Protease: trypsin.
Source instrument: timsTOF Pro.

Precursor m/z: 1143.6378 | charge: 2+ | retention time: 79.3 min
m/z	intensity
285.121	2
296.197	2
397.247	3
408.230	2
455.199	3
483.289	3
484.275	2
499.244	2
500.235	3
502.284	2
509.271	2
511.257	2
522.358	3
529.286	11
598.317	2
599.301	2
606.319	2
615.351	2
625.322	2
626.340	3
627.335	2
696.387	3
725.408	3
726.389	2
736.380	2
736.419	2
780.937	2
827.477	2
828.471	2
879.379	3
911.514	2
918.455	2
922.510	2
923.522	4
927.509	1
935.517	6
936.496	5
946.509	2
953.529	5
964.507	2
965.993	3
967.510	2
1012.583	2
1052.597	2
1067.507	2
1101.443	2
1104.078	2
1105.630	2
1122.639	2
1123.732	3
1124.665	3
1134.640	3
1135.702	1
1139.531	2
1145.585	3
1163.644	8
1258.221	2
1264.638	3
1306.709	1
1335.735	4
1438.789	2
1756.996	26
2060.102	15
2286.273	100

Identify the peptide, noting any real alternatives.
  IITN[Deamidated]SPVVQGINISLLNTNFK, very likely, 95%

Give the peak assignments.
296.197 (int PVV), 408.230 (y(3)), 509.271 (y(4)), 627.335 (b(6)), 780.937 (y(14)^2), 922.510 (y(17)^2), 935.517 (b(9)-H2O), 953.529 (b(9)), 1105.630 (b(11)-H2O), 1134.640 (p-H2O^2), 1163.644 (y(10)), 1756.996 (y(16)), 2060.102 (y(19)), 2286.273 (p)